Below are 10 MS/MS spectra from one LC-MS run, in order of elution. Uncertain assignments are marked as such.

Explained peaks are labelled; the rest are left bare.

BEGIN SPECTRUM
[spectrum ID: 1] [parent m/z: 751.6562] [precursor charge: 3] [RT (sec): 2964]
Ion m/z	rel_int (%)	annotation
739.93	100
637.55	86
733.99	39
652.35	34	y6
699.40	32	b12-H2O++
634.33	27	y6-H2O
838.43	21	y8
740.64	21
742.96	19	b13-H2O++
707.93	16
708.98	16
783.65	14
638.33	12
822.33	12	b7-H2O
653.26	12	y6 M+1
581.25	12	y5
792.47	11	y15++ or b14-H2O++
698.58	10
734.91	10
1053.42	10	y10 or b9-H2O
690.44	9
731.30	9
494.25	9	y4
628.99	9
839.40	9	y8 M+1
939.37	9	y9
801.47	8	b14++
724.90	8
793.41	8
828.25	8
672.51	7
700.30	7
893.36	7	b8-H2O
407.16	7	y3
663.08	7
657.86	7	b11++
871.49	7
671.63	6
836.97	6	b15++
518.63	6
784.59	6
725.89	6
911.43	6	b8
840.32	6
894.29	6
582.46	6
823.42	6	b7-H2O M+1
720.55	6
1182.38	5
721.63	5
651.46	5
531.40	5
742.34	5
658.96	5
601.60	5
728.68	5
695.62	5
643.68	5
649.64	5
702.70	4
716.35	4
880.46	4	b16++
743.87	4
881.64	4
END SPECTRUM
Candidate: EC[Propionamide]DNHGIAC[Carbamidomethyl]ENTSVASSPYK
Confidence: 65%

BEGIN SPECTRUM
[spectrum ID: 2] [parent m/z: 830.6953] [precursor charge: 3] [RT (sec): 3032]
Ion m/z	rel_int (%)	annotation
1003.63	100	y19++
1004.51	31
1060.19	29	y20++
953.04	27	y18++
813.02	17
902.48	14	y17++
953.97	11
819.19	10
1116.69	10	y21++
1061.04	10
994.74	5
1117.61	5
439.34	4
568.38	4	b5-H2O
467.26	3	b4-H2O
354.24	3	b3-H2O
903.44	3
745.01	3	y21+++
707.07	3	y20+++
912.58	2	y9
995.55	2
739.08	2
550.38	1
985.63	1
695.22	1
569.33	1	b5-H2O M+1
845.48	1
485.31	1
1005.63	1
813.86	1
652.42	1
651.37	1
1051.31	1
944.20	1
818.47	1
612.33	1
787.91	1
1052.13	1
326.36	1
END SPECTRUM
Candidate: EEIITTDDEDTSNN[Deamidated]NSVSGSHPK
Confidence: 40%
Other possibilities: EEIITTDDEDTSN[Deamidated]NNSVSGSHPK, 35%; EEIITTDDEDTSNNN[Deamidated]SVSGSHPK, 10%
The peaks do not settle the modification site.

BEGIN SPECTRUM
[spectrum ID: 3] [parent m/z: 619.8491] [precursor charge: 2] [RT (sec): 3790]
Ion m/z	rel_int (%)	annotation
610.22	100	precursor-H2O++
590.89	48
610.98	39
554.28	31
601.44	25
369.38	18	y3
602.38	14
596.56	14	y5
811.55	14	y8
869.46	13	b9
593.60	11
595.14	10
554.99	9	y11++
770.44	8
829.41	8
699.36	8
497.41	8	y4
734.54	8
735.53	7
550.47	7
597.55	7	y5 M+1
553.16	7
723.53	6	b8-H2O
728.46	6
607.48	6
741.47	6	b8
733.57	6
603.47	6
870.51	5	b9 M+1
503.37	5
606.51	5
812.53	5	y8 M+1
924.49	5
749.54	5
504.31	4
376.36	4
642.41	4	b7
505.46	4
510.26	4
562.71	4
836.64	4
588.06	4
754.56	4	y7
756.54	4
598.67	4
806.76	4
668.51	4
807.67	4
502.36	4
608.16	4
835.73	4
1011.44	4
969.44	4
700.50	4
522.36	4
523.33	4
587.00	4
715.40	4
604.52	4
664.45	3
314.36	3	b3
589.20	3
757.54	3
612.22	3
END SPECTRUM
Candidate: EALIGSAVQPPR with an M+1 precursor
Confidence: 98%
Modified residues: none
Formula: C54H92N16O17
Calculated monoisotopic mass: 1236.6826 Da
Share of listed intensity explained: 36%
Residues the ladder does not order: A2-L3, S6-A7, P10-R12

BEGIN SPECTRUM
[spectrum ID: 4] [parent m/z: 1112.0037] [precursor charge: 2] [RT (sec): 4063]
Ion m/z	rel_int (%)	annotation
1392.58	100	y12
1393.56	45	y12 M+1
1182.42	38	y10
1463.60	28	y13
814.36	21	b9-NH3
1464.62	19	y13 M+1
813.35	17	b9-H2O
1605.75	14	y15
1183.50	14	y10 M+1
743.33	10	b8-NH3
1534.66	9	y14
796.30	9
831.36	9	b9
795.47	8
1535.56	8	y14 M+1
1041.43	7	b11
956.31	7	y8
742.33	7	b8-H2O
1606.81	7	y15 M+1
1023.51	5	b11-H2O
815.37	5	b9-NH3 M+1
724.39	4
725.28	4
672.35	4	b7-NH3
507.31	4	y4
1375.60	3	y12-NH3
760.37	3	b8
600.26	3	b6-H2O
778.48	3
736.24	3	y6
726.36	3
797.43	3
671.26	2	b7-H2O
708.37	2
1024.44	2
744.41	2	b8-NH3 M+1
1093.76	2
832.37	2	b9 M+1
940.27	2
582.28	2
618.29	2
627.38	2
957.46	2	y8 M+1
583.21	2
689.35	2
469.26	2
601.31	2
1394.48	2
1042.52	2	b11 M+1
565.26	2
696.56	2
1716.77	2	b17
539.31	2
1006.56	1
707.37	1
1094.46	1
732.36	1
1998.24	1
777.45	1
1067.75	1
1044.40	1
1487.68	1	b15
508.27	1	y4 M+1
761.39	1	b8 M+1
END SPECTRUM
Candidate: NTESSVAAAPLPEGYNDGC[Propionamide]TR
Confidence: 35%

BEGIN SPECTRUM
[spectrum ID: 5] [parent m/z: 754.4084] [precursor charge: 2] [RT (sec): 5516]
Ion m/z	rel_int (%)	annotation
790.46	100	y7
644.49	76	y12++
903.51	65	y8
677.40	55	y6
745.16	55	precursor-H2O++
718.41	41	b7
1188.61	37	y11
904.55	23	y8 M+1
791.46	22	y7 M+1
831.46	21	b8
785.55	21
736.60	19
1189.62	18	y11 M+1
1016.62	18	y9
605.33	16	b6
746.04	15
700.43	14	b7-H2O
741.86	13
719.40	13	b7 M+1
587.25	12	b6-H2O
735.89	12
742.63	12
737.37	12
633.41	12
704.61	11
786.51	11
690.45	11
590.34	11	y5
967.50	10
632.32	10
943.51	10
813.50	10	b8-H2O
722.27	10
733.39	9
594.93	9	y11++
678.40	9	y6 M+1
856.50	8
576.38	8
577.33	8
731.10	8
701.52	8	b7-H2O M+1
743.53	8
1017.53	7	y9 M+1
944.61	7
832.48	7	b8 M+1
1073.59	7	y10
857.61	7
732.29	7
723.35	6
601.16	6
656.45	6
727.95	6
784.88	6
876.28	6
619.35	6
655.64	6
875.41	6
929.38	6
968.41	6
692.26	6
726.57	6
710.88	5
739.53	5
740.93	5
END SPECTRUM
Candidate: GYVN[Deamidated]GLIISNTTVR
Confidence: 98%
Modified residues: deamidation on N4
Formula: C66H110N18O22
Calculated monoisotopic mass: 1506.8042 Da
Share of listed intensity explained: 65%
Residues the ladder does not order: G1-Y2, N10-R14

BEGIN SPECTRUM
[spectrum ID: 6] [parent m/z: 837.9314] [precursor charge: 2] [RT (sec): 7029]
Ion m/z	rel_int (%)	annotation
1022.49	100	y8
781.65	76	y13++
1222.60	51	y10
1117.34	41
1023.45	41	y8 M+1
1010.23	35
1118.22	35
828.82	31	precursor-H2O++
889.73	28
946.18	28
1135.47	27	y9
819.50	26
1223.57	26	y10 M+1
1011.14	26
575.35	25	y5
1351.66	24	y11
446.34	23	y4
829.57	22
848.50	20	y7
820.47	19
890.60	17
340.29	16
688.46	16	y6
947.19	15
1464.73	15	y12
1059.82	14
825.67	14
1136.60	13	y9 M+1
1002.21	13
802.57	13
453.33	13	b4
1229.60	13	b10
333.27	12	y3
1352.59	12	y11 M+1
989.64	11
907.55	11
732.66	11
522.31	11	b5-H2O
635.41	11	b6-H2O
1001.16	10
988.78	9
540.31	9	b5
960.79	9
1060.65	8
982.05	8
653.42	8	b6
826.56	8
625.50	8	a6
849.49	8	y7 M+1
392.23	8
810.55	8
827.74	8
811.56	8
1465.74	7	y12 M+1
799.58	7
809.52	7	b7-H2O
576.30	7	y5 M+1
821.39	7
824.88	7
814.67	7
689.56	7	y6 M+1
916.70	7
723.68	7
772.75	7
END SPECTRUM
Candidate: LPLESIC[Propionamide]C[Carbamidomethyl]LELTGR
Confidence: 90%
Modified residues: propionamide on C7 and carbamidomethylation on C8
Formula: C71H123N19O23S2
Calculated monoisotopic mass: 1673.8481 Da
Share of listed intensity explained: 54%
Residues the ladder does not order: T12-R14

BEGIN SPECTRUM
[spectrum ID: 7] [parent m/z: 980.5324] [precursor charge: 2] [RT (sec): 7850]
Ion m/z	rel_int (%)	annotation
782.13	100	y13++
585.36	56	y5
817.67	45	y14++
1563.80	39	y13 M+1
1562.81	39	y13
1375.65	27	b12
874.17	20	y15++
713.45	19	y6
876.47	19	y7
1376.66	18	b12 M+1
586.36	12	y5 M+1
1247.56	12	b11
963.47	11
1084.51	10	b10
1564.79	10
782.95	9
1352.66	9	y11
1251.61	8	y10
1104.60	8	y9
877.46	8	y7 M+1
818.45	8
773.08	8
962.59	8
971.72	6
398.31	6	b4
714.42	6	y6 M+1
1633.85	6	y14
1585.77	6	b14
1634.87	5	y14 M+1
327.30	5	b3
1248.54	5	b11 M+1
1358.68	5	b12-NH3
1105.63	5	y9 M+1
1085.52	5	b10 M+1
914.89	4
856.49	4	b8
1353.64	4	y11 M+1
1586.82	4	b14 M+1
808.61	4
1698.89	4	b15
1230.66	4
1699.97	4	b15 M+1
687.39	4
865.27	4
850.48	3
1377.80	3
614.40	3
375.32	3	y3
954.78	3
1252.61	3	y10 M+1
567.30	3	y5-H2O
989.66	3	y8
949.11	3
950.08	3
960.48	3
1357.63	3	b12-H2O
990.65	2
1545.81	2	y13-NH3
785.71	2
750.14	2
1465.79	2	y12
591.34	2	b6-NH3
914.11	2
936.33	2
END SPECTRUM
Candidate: [Carbamidomethyl]-GVLAPLTM[Oxidation]DIYQPILSR
Confidence: 70%

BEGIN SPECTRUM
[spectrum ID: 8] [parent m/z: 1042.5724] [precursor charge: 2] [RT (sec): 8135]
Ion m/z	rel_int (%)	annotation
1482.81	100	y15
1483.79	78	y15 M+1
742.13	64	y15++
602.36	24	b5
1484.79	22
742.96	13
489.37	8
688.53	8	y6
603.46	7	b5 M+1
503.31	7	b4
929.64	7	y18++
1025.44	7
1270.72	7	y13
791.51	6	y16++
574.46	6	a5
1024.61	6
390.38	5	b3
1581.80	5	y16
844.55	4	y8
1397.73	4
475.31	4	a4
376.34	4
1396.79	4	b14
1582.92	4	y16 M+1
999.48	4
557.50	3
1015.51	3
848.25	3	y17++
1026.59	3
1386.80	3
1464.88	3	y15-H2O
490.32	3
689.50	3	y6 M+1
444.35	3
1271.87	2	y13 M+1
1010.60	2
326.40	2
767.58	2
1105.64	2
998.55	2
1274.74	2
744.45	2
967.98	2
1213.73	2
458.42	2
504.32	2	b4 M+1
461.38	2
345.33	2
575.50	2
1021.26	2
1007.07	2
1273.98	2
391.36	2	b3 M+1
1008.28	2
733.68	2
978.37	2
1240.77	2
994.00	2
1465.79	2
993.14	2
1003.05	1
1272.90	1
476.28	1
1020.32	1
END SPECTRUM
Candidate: LLYLVPN[Deamidated]GGNPTGVGLTLER
Confidence: 85%
Modified residues: deamidation on N7
Formula: C94H154N24O29
Calculated monoisotopic mass: 2083.1314 Da
Share of listed intensity explained: 73%
Residues the ladder does not order: P6-N7, G8-T12, G13-V14, G15-R20

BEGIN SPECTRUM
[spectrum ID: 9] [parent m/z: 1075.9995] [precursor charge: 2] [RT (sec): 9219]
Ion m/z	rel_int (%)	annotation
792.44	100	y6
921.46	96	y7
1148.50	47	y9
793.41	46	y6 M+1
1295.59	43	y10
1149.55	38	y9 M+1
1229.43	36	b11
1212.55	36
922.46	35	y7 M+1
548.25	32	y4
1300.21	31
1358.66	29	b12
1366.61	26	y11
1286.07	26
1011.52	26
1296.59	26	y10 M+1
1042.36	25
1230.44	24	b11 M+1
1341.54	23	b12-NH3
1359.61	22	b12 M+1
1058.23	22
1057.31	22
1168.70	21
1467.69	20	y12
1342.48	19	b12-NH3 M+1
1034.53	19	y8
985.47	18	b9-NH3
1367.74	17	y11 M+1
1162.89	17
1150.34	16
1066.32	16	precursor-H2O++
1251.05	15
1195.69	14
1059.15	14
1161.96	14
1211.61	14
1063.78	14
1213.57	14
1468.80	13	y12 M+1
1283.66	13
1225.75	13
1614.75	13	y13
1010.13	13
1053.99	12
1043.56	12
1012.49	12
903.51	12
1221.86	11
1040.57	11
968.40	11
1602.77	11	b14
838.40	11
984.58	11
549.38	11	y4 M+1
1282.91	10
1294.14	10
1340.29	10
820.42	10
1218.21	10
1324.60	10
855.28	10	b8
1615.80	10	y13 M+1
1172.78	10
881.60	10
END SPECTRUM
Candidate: NNGSYFTAFNIEPFPFER with an M+1 precursor
Confidence: 95%
Modified residues: none
Formula: C101H136N24O29
Calculated monoisotopic mass: 2148.9905 Da
Share of listed intensity explained: 59%
Residues the ladder does not order: N1-Y5, P13-F14, P15-R18

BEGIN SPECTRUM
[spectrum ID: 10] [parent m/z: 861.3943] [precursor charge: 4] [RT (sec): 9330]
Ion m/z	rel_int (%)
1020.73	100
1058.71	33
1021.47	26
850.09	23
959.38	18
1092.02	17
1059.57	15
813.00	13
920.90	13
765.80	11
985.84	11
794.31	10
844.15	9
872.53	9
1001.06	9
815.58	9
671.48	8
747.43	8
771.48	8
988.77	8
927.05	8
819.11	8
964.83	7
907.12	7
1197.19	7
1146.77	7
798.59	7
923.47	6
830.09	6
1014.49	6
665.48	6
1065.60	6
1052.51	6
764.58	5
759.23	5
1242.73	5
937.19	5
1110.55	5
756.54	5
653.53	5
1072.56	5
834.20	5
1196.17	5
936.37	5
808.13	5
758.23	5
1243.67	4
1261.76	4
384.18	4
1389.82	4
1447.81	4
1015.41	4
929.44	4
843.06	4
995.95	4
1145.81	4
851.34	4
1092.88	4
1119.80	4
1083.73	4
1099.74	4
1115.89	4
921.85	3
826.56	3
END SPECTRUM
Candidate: unknown

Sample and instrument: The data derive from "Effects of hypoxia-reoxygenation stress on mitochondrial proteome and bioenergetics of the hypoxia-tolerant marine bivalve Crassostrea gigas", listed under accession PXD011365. The material is from Magallana gigas. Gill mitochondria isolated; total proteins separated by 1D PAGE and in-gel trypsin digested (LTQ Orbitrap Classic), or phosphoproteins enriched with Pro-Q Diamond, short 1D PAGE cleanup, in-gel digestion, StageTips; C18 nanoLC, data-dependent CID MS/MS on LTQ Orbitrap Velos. Protein digestion was performed with trypsin. Fragmentation type: CID. Expect fragment mass errors of up to 0.5 m/z.